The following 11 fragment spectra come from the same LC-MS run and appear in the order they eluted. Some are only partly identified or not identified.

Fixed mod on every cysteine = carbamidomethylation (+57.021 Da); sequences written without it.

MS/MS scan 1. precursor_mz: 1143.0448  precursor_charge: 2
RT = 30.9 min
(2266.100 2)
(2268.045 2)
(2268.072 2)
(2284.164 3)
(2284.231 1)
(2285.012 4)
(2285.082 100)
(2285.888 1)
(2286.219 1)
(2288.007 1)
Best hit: GHITTQ(+0.98)STTLNQTQYSFNSR
Confidence: very weak, 10%
Next best: GHITTQSTTLNQ(+0.98)TQYSFNSR (very weak, 10%); GHITTQSTTLNQTQ(+0.98)YSFNSR (very weak, 10%); GHITTQSTTLNQTQYSFNSR via the M+1 peak (very weak, 5%)
Peaks accounted for (first sequence): 2285.082 p

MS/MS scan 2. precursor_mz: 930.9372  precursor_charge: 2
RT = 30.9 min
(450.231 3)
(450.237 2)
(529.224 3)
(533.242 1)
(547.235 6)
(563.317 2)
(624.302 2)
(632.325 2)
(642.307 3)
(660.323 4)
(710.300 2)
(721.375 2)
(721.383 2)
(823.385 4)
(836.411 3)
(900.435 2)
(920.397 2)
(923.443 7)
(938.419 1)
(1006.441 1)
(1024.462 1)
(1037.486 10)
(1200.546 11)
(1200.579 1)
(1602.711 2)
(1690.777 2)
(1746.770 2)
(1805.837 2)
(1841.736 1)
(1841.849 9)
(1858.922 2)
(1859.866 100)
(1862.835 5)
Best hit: LGSSSN(+0.98)IYNSDGTLSSTR via the M+1 peak
Confidence: strong, 90%
Peaks accounted for: 450.231 y4 | 529.224 b6-H2O | 547.235 b6 | 563.317 y5 | 632.325 a7 | 642.307 b7-H2O | 660.323 b7 | 721.383 y7 | 823.385 b8 | 836.411 y8 | 920.397 b9-NH3 | 923.443 y9 | 1006.441 b10-H2O | 1024.462 b10 | 1037.486 y10 | 1200.546 y11 | 1602.711 y15 | 1746.770 y17 | 1859.866 p

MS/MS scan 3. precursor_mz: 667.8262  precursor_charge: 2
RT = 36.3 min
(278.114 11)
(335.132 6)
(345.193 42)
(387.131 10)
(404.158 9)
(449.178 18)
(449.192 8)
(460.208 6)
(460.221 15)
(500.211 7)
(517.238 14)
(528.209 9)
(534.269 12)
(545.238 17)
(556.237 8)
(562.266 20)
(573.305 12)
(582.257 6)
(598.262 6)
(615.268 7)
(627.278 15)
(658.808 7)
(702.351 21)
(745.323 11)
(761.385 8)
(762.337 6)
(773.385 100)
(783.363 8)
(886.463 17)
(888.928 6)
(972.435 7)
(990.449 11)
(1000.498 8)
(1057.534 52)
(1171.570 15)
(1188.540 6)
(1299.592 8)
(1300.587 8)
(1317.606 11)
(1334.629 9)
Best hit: YNGNIT(-18.01)EIDWK
Confidence: weak, 45%
Next best: YNGNITEID(-18.01)WK (very weak, 20%); YNGNITE(-18.01)IDWK (very weak, 20%)
Localization is not certain.
Peaks accounted for (first sequence): 278.114 b2 | 335.132 b3 | 449.178 b4 | 534.269 a5 | 545.238 b5-NH3 | 562.266 b5 | 627.278 b6-H2O | 658.808 p-H2O²⁺ | 773.385 y6 | 886.463 y7 | 1000.498 y8 | 1057.534 y9 | 1171.570 y10 | 1188.540 b10

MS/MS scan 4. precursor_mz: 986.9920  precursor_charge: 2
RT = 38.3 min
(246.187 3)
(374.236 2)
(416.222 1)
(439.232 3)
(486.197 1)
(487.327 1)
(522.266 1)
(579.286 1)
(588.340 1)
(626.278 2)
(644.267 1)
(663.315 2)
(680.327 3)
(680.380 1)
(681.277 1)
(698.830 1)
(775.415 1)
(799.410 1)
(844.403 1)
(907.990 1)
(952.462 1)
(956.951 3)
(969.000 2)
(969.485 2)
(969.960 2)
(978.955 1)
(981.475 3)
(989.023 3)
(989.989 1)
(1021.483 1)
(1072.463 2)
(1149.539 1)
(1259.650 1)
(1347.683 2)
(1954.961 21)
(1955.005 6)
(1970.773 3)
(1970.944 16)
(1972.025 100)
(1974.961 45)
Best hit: no confident match

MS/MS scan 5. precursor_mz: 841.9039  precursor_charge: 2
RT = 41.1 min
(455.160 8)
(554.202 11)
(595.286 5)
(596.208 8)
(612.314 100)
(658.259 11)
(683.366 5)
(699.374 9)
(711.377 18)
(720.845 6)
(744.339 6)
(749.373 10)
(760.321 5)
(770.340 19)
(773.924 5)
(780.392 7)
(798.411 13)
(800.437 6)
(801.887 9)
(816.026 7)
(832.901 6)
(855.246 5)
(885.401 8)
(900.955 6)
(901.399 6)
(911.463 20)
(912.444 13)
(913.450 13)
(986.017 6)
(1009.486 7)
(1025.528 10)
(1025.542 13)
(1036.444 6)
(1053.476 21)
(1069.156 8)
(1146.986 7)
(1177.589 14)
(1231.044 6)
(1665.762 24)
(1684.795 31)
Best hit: NAN(+0.98)GNWLNSVPNPER
Confidence: weak, 60%
Next best: N(+0.98)ANGNWLNSVPNPER (very weak, 20%); NANGN(+0.98)WLNSVPNPER (very weak, 10%)
Localization is not certain.
Peaks accounted for (first sequence): 455.160 b5-NH3 | 595.286 y5-NH3 | 612.314 y5 | 658.259 b6 | 711.377 y6 | 780.392 y7-H2O | 798.411 y7 | 832.901 p-H2O²⁺ | 885.401 b8 | 912.444 y8 | 913.450 y8 iso1 | 1025.542 y9 | 1053.476 b10-H2O

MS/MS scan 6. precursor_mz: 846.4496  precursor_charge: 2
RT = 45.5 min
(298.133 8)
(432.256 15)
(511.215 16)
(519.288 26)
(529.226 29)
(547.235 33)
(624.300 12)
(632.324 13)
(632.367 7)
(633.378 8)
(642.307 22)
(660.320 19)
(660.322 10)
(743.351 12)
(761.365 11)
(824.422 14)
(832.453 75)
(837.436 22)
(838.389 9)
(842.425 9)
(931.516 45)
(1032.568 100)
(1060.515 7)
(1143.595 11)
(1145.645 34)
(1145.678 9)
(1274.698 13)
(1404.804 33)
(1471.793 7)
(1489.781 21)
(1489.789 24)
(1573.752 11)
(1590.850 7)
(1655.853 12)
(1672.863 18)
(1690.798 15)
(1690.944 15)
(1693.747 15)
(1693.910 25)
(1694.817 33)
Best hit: TTAGSEITVEALSSVAR
Confidence: very strong, 99%
Peaks accounted for: 432.256 y4 | 519.288 y5 | 529.226 b6-H2O | 547.235 b6 | 632.324 a7 | 632.367 y6 | 642.307 b7-H2O | 660.320 b7 | 743.351 b8-H2O | 761.365 b8 | 832.453 y8 | 837.436 p-H2O²⁺ | 842.425 b9-H2O | 931.516 y9 | 1032.568 y10 | 1060.515 b11 | 1145.645 y11 | 1274.698 y12 | 1471.793 y15-H2O | 1489.789 y15 | 1590.850 y16

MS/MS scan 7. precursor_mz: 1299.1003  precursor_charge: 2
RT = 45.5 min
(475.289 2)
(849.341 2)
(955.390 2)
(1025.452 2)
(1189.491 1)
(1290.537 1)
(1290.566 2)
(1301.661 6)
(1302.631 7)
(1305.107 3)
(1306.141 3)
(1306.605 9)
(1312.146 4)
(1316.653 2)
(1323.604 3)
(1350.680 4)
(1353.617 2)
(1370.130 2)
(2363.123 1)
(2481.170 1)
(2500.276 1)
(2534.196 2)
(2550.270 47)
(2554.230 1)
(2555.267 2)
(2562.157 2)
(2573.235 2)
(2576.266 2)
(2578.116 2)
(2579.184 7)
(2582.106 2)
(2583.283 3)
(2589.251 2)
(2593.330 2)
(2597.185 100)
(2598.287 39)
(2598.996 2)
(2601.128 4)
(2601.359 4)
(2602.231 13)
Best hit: M(+15.99)STGYDGNIYATSNAGNQ(+0.98)FLQISK
Confidence: very weak, 20%
Next best: M(+15.99)STGYDGNIYATSNAGN(+0.98)QFLQISK (very weak, 15%); M(+15.99)STGYDGNIYATSN(+0.98)AGNQFLQISK (very weak, 15%)
Localization is not certain.
Peaks accounted for (first sequence): 475.289 y4 | 955.390 b9 | 1189.491 b11 | 1290.537 b12 | 2363.123 y22 | 2597.185 p

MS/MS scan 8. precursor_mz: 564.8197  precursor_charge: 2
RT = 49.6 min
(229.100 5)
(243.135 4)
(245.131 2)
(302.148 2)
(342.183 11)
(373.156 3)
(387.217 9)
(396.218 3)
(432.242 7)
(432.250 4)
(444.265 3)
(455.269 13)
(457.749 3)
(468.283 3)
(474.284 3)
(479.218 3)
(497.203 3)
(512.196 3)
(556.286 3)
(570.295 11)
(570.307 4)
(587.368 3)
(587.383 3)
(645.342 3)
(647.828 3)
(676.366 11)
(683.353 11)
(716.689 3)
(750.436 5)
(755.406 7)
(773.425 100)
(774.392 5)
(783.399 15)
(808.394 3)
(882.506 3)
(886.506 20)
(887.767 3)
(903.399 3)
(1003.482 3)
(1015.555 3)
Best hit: IEIPMIIN(+0.98)GK
Confidence: strong, 90%
Peaks accounted for: 229.100 PM internal | 243.135 b2 | 245.131 MI internal | 342.183 IPM internal | 387.217 y7²⁺ | 432.242 y4 | 455.269 IPMI internal | 570.295 PMIIN(+0.98) internal | 676.366 y6 | 773.425 y7 | 886.506 y8 | 1015.555 y9

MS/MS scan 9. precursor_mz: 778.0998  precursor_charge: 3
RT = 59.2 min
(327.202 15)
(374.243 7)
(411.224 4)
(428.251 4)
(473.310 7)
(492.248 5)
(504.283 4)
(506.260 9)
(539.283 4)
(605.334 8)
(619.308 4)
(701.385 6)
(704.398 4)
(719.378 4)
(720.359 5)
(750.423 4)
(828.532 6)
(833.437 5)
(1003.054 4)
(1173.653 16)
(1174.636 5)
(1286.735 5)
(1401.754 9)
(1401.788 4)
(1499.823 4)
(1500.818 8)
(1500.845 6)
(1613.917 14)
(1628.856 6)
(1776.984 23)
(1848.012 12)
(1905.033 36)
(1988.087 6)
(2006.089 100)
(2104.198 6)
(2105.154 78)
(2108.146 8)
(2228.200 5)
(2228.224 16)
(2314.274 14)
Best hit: NLVTGAYLVN(+0.98)ITDEAGKVVLNK
Confidence: very strong, 98%
Peaks accounted for: 327.202 b3 | 374.243 y3 | 411.224 b4-NH3 | 428.251 b4 | 473.310 y4 | 539.283 b6-NH3 | 701.385 y13²⁺ | 719.378 b7 | 828.532 y8 | 1173.653 y11 | 1286.735 y12 | 1401.754 y13 | 1500.818 y14 | 1613.917 y15 | 1776.984 y16 | 1848.012 y17 | 1905.033 y18 | 1988.087 y19-H2O | 2006.089 y19 | 2105.154 y20

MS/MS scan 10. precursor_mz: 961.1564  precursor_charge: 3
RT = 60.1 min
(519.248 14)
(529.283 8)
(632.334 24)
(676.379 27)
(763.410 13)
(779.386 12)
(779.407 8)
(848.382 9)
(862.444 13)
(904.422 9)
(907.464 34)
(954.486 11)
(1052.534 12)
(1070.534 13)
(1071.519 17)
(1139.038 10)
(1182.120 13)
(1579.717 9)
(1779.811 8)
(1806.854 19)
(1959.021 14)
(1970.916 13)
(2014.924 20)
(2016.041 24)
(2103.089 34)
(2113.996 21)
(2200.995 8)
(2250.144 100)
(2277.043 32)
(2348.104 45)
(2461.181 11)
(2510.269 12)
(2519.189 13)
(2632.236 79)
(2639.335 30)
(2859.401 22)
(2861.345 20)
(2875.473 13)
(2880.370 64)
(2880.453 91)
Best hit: LEEFIFSGTISGIYDPNGKAPVNIN(+0.98)GK
Confidence: weak, 60%
Next best: LEEFIFSGTISGIYDPN(+0.98)GKAPVNINGK (very weak, 15%); LEEFIFSGTISGIYDPNGKAPVN(+0.98)INGK (very weak, 10%)
Localization is not certain.
Peaks accounted for (first sequence): 519.248 b4 | 632.334 b5 | 779.407 b6 | 1070.534 b20²⁺ | 1182.120 y23²⁺ | 1959.021 y19 | 2016.041 y20 | 2103.089 y21 | 2250.144 y22 | 2510.269 y24 | 2639.335 y25

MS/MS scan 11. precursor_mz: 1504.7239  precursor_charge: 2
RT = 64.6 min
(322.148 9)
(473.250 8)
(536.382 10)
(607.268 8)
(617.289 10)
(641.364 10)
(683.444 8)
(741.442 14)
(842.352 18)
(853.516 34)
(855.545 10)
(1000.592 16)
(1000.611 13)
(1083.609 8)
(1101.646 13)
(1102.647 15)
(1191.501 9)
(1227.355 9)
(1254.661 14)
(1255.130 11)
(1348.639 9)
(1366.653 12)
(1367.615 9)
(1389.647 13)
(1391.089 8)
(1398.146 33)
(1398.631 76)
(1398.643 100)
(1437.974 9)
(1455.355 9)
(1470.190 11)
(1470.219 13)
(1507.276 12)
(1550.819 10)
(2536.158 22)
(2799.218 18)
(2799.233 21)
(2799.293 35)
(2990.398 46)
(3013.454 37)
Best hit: LVPYGPLLFTPAMM(+15.99)GVNYGQ(+0.98)ACFEGMK
Confidence: very weak, 35%
Next best: LVPYGPLLFTPAM(+15.99)MGVNYGQ(+0.98)ACFEGMK (very weak, 30%); LVPYGPLLFTPAM(+15.99)MGVNYGQACFEGMK via the M+1 peak (very weak, 15%)
Peaks accounted for (first sequence): 842.352 y7 | 853.516 b8 | 1000.592 b9 | 1083.609 b10-H2O | 1101.646 b10 | 1102.647 b10 iso1 | 1191.501 y10 | 1389.647 y25-H2O²⁺ | 1398.631 y25²⁺ | 2536.158 y23

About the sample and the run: Species: Chryseobacterium nematophagum. Conditions of this sample: material: culture supernatant (secreted proteins); genotype: wild type; time: overnight culture; extract: TCA precipitation. Proteolysis: trypsin. Mass spectrometer used: timsTOF HT.